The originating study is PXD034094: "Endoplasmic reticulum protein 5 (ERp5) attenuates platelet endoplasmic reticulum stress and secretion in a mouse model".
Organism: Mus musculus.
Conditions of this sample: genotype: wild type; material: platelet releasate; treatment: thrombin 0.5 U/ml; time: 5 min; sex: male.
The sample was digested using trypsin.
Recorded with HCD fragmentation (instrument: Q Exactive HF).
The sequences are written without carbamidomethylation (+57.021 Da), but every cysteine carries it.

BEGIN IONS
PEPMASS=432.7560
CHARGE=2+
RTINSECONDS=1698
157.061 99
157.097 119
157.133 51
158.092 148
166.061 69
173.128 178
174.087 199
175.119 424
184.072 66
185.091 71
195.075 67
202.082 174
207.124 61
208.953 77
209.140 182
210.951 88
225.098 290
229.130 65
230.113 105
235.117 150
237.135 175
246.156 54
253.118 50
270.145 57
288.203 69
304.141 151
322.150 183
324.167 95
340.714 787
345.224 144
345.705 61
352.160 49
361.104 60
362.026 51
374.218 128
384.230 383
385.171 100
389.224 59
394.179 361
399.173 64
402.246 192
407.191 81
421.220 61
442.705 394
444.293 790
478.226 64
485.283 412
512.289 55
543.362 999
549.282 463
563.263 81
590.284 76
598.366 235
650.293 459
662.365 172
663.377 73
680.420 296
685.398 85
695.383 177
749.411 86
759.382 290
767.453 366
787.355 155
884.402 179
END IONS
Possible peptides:
- PSHVVVAR: 99%
PTMs: none | Chemical formula: C38H65N13O10 | Monoisotopic mass: 863.4977 Da | Mass error: -0.3 ppm | Explained intensity: 48% | Bonds covered: 7 of 7 | Protein: Inhibitor of carbonic anhydrase (Inhca, Q9DBD0) | Protein positions: 266-273 | Taxon: Mus musculus | Stretches of unproven order: none
Matched peaks:
175.119  y1
246.156  y2
345.224  y3
444.293  y4
543.362  y5
680.420  y6
340.714  y6++
767.453  y7
384.230  y7++
185.091  b2
322.150  b3
421.220  b4
158.092  y1-NH3
229.130  y2-NH3
304.141  b3-H2O
157.097  a2
209.140  int(HV-CO)
225.098  int(SH)
237.135  int(HV)
324.167  int(SHV)